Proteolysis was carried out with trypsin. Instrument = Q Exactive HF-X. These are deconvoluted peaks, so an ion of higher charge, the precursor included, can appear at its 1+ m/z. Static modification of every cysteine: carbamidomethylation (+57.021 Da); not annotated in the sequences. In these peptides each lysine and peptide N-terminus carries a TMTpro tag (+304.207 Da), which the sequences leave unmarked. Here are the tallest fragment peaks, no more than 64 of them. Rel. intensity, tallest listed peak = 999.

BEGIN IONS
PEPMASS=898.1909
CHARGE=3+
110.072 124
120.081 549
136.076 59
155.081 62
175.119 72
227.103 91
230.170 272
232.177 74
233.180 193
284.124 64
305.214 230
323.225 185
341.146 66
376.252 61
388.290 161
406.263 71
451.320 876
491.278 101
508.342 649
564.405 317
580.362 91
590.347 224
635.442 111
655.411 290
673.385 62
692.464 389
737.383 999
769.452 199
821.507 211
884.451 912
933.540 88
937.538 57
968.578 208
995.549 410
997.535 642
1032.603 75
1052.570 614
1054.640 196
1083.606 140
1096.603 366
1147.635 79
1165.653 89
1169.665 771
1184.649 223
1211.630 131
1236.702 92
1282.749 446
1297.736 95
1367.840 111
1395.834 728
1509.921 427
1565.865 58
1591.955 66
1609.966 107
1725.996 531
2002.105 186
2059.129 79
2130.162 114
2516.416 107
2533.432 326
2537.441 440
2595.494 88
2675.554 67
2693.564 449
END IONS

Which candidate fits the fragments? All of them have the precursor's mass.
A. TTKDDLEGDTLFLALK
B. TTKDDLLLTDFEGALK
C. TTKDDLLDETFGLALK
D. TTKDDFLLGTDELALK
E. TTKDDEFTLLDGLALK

B, peptide TTKDDLLLTDFEGALK.

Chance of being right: 99%
Peak assignments:
120.081: imm(F)
305.214: whole tag
406.263: b1+
451.320: y1+
564.405: y2+
635.442: y3+
692.464: y4+
821.507: y5+
968.578: y6+
1054.640: b4+
1083.606: y7+
1169.665: b5+
1184.649: y8+
1282.749: b6+
1297.736: y9+
1367.840: a7+
1395.834: b7+
1591.955: b9-H2O+
1609.966: b9+